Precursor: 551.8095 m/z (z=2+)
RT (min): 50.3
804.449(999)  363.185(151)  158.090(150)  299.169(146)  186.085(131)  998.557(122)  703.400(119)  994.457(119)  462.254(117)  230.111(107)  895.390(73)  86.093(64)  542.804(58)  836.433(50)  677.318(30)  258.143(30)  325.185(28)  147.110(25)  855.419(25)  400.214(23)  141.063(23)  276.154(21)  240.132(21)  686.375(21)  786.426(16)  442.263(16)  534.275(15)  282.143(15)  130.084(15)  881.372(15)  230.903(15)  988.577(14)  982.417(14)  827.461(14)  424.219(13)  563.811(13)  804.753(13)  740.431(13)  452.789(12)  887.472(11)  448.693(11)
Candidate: NAITQIVSEK - confident, 99%
Modified residues: none
Formula: C47H83N13O17
Monoisotopic mass: 1101.6030 Da
Matched intensity: 76%
Bond coverage: 8 of 9
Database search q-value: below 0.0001
Stretches of unproven order: Q5-I6
Fragment matches: 130.08 = y1-17 | 147.11 = y1 | 158.09 = a2 | 186.09 = b2 | 230.11 = int(TQ) | 258.14 = y2-18 | 276.15 = y2 | 282.14 = b3-17 | 299.17 = b3 | 363.19 = y3 | 400.21 = b4 | 442.26 = int(TQIV) | 462.25 = y4 | 542.80 = precursor-18(2+) | 686.38 = y6-17 | 703.40 = y6 | 740.43 = b7 | 786.43 = y7-18 | 804.45 = y7 | 827.46 = b8 | 988.58 = y9

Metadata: Origin (species): Cuniculiplasma divulgatum. Conditions of this sample: strain: S5 (JCM 30642T); material: cells; medium: modified DSMZ medium 88. The digest was prepared with trypsin.